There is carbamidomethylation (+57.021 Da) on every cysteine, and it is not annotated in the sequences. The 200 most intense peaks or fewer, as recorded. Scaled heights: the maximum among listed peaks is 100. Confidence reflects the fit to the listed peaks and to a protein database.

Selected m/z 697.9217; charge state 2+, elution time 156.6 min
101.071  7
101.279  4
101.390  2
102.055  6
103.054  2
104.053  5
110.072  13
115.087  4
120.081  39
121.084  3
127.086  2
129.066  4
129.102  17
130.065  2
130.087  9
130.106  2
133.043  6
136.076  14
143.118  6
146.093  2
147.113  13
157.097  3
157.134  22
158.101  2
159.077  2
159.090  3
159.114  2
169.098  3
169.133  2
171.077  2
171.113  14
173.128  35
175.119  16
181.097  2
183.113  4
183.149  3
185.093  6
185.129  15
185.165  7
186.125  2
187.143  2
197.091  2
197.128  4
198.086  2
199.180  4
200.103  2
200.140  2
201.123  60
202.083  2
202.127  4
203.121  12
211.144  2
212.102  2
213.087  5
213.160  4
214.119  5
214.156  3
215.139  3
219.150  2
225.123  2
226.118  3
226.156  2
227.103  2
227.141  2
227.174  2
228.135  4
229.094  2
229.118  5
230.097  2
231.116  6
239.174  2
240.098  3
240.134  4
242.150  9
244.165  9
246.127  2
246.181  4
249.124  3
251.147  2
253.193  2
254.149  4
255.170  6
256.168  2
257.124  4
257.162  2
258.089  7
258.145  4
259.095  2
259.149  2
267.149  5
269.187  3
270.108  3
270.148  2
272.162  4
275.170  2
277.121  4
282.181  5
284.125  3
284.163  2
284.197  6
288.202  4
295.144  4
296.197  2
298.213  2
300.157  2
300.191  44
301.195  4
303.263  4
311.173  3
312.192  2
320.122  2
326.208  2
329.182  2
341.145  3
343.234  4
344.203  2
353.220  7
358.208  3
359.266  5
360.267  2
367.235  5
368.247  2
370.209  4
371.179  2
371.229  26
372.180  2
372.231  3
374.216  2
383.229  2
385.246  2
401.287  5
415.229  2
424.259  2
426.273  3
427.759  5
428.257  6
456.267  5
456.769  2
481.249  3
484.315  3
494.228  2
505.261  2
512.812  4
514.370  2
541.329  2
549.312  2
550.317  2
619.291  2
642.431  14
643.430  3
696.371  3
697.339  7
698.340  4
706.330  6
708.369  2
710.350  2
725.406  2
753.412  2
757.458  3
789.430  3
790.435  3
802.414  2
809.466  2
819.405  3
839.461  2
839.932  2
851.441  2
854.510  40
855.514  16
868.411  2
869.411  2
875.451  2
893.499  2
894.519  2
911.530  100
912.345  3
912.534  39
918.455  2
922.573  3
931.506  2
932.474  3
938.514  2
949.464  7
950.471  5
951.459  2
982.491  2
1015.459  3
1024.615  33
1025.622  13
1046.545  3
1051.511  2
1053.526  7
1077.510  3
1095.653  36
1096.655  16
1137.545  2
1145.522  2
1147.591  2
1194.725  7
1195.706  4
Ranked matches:
1. SLVALGPDQILLR - 99%
Mods: none | Monoisotopic mass: 1393.8293 Da | Precursor error: -0.3 ppm | Backbone bonds with an ion: 11 of 12 | Protein match: Phospholipid-transporting ATPase IB (ATP8A2, Q9NTI2) | Order not shown by the fragments: S1-L2
Peak assignments: 101.071: imm Q | 143.118: internal VA-CO | 171.113: internal VA | 173.128: a2 | 175.119: y1 | 183.113: b2-H2O | 185.093: internal PD-CO | 185.165: internal LV-CO | 199.180: internal IL-CO | 201.123: b2 | 202.127: b2 13C | 213.087: internal PD | 213.160: internal LV | 214.156: internal QI-CO | 227.174: internal IL | 242.150: internal QI | 270.108: internal GPD | 282.181: b3-H2O | 284.197: internal LVA | 288.202: y2 | 300.191: b3 | 301.195: b3 13C | 341.145: internal PDQ | 343.234: a4 | 353.220: b4-H2O | 371.229: b4 | 372.231: b4 13C | 401.287: y3 | 427.759: y7++ | 456.267: y8++ | 456.769: y8++ 13C | 484.315: b5 | 512.812: y9++ | 514.370: y4 | 541.329: b6 | 642.431: y5 | 643.430: y5 13C | 753.412: b8 | 757.458: y6 | 854.510: y7 | 855.514: y7 13C | 911.530: y8 | 912.534: y8 13C | 1024.615: y9 | 1025.622: y9 13C | 1095.653: y10 | 1096.655: y10 13C | 1194.725: y11
Likely interfering peptide: AILQQLGLNSTCDDSILVK, 3+, precursor 696.71. Ions: 147.113: y1 | 185.129: b2 | 246.181: y2 | 298.213: b3 | 359.266: y3 | 426.273: b4 | 789.430: y7 | 949.464: y8 | 1137.545: y10

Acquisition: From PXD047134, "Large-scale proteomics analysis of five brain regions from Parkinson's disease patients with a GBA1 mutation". Sample source (organism): Homo sapiens. The sample: material: brain tissue; clinical group: idiopathic Parkinson's disease. The protein sample was treated with trypsin for digestion. These are HCD spectra acquired on Q Exactive HF.